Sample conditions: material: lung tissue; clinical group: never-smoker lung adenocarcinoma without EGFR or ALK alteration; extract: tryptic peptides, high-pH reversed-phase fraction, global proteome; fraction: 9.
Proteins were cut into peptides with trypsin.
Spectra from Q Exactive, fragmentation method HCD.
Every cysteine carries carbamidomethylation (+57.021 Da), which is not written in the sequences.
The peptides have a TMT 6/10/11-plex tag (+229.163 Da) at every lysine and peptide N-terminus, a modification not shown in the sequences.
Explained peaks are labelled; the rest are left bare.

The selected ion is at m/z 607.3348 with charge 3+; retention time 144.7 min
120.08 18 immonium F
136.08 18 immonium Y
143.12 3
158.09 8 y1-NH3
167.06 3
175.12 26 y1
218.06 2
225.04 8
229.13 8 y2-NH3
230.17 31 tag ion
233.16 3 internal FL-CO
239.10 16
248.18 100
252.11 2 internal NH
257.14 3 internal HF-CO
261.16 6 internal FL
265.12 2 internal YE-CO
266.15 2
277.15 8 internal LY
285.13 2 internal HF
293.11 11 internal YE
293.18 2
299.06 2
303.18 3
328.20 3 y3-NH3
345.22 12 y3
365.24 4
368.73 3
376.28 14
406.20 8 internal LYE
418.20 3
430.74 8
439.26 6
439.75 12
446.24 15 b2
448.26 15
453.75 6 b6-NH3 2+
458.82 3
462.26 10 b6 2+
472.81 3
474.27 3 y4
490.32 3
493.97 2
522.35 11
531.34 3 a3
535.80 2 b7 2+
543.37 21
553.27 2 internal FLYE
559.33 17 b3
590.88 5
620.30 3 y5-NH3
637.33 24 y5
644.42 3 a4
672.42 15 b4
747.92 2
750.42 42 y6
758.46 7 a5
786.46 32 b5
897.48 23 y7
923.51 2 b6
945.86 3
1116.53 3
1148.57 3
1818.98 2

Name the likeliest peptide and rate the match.
ESLLNHFLYEVAR, probability 99%

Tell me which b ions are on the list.
b2, b3, b4, b5, b6 and b7.

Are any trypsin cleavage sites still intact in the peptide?
No missed cleavages.

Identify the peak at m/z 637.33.
It is y5 at m/z 637.33: the last 5 residues (YEVAR), charge 1+.